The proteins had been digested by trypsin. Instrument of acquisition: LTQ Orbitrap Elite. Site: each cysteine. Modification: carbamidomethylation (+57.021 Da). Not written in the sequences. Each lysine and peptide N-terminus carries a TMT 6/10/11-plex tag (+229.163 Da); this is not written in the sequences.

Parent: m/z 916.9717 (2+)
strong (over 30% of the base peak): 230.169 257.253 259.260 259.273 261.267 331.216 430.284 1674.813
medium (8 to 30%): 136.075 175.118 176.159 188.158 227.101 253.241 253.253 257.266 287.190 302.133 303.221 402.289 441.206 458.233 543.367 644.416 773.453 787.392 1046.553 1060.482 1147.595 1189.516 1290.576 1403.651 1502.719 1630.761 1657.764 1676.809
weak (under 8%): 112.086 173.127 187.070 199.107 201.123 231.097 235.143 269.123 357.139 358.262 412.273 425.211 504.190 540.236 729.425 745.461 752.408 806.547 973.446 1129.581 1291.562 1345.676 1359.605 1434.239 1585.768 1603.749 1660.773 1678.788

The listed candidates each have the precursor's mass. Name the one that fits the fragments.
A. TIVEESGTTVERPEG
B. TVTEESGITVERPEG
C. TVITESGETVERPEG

C
The b and y ions that match come to 9 for A, 9 for B and 16 for C.

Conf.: confident, 99%
Fragment matches: intact tag (230.169), b1 (331.216), b2 (430.284), y13 (1403.651), y10 (1060.482), y12 (1290.576), y4 (458.233), y3 (302.133), a1 (303.221), y14 (1502.719), b8 (1046.553), a2 (402.289), b3 (543.367), b5 (773.453), y7 (787.392), b4 (644.416), y4-NH3 (441.206), y11 (1189.516), b9 (1147.595), y2-H2O (187.070), imm R-NH3 (112.086), b9-H2O (1129.581), y9 (973.446), b2-H2O (412.273), a5 (745.461)